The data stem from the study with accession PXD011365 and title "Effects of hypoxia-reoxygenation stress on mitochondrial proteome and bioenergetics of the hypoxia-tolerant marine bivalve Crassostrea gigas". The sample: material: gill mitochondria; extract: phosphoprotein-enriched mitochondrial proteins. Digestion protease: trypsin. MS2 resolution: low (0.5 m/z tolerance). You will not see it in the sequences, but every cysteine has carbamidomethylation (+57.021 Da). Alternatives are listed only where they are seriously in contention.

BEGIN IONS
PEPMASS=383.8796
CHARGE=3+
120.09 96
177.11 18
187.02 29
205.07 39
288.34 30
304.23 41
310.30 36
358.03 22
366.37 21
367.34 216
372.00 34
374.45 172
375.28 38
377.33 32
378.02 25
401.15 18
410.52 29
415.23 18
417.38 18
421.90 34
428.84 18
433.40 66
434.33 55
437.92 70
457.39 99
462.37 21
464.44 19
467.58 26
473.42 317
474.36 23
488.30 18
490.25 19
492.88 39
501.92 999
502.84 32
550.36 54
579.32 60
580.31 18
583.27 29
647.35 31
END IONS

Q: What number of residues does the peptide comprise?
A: Residue count: 10.

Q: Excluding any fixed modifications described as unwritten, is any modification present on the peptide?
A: No, none.

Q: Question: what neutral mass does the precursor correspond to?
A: Neutral mass: 1148.617 Da; formula: (m/z − 1.00728) × 3.

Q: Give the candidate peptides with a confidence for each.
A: FGATVEKELR, high

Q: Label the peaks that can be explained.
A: Imm-F = 120.09 | b(2) = 205.07 | y(2) = 288.34 | b(7)²⁺ = 367.34 | b(4) = 377.33 | y(7)²⁺ = 437.92 | y(8)²⁺ = 473.42 | y(9)²⁺ = 501.92